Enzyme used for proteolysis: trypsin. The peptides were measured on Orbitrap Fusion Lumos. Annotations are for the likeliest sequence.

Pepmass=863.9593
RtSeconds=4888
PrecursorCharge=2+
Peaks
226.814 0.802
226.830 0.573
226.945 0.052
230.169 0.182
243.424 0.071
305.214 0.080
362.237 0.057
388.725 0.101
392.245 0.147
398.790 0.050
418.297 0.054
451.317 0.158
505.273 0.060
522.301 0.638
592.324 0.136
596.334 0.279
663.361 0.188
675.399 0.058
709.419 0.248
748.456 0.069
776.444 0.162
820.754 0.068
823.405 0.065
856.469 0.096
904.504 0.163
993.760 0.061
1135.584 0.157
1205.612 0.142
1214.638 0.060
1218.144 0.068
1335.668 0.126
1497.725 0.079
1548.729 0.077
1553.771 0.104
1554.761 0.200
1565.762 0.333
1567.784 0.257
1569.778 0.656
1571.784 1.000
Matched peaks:
- 522.301: y4
- 823.405: y6 +WD
- 1135.584: y9 +ALQ
- 1335.668: y11 +AE
- 392.245: b1 +(+304.21)-S
- 592.324: b3 +AE
- 663.361: b4 +A
- 776.444: b5 +L
- 904.504: b6 +Q
- 1205.612: b8 +WD
- 505.273: y4-NH3
- 305.214: whole tag
Candidates, best first:
#1 (+304.21)-SAEALQWDLSFR [0.99]
Modified residues: a TMTpro tag on the N-terminus | Monoisotopic mass: 1725.9011 Da | Error: +1.7 ppm | Cleavages seen: 6 of 11